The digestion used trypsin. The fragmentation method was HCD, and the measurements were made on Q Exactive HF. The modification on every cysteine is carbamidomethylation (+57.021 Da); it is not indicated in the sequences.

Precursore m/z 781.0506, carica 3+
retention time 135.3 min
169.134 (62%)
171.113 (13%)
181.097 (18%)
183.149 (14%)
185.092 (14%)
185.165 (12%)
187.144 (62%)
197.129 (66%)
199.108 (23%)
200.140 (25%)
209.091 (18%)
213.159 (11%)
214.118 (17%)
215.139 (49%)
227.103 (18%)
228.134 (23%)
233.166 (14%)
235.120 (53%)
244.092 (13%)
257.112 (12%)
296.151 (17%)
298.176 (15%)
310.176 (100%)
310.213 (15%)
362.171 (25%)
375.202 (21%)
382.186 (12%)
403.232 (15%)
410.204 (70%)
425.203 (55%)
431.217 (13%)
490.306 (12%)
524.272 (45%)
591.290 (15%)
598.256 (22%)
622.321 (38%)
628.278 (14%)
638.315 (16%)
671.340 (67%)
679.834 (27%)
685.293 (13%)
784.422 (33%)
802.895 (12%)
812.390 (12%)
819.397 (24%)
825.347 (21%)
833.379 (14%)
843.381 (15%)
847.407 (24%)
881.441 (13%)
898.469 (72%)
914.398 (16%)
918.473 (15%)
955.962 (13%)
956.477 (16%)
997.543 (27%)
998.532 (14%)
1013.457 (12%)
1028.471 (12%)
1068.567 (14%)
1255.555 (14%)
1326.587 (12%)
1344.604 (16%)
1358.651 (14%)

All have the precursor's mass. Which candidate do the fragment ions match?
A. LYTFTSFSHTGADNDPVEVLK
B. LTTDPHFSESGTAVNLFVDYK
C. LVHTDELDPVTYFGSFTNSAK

B; LTTDPHFSESGTAVNLFVDYK. Matching the b and y ions to the spectrum gives 0 for A, 14 for B and 1 for C.

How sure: 0.99
Annotated peaks:
ion	m/z
y2	310.176
y3	425.203
y4	524.272
y5	671.340
y6	784.422
y7	898.469
y8	997.543
y9	1068.567
y17^2+	955.962
b2	215.139
b4	431.217
b7	812.390
b9	1028.471
b13	1344.604
y7-NH3	881.441
b2-H2O	197.129
b3-H2O	298.176
b12-H2O	1255.555
b12-H2O^2+	628.278
b13-H2O	1326.587
a2	187.144
internal AV	171.113
internal NL-CO	200.140
internal VN	214.118
internal NL	228.134
internal PH	235.120
internal FVD	362.171
internal NLF	375.202
internal PHF	382.186
internal PHFSES	685.293